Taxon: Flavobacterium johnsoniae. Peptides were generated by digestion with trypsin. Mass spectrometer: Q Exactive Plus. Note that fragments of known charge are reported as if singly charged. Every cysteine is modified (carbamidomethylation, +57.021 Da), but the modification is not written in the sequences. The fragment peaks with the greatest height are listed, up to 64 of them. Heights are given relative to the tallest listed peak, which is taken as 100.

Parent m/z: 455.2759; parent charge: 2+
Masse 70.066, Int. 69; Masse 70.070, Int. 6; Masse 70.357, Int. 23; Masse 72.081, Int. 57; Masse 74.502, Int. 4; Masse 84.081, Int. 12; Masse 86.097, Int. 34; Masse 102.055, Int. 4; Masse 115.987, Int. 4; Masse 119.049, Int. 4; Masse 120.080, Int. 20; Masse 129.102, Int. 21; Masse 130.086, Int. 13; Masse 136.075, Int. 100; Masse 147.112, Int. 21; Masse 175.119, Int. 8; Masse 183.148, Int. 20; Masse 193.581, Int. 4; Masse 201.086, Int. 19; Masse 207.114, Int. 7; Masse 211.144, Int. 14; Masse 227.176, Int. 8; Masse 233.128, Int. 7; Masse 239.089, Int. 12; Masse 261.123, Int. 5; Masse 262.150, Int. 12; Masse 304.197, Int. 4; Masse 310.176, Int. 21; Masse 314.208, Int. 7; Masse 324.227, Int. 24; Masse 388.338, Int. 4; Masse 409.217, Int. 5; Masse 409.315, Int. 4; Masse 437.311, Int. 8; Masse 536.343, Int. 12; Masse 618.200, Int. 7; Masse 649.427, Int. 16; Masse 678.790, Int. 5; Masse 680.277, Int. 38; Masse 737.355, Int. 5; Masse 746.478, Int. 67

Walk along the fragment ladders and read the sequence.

For the precursor at m/z 455.2759 in charge state 2+, the neutral mass is 908.537 Da.

y series, reading in from the C-terminus, initial value water plus a proton (19.018):
y1 147.112: +128.094 = K
y2 310.176: +163.064 = Y
y4 536.343: +226.167 = a mass that would fit L/I + L/I
y5 649.427: +113.084 = L/I
y6 746.478: +97.051 = P
Mass difference, last y ion to MH+: 163.07 = Y

Result: YPL<226.167>YK, incomplete where a mass is shown. Read L as L or I.

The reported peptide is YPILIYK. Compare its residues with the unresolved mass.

LI weighs 226.168, for the gap of 226.167.
The whole peptide comes to 908.537 Da, against 908.537 measured.

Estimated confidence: near certain
Marked peaks:
| m/z | ion |
|---|---|
| 70.066 | imm. P |
| 84.081 | imm. K-NH3 |
| 86.097 | imm. L/I |
| 129.102 | y1-H2O |
| 130.086 | y1-NH3 |
| 136.075 | imm. Y |
| 147.112 | y1 |
| 183.148 | internal PI-CO |
| 211.144 | internal PI |
| 227.176 | internal IL |
| 233.128 | a2 |
| 261.123 | b2 |
| 310.176 | y2 |
| 324.227 | internal PIL |
| 437.311 | internal PILI |
| 536.343 | y4 |
| 649.427 | y5 |
| 746.478 | y6 |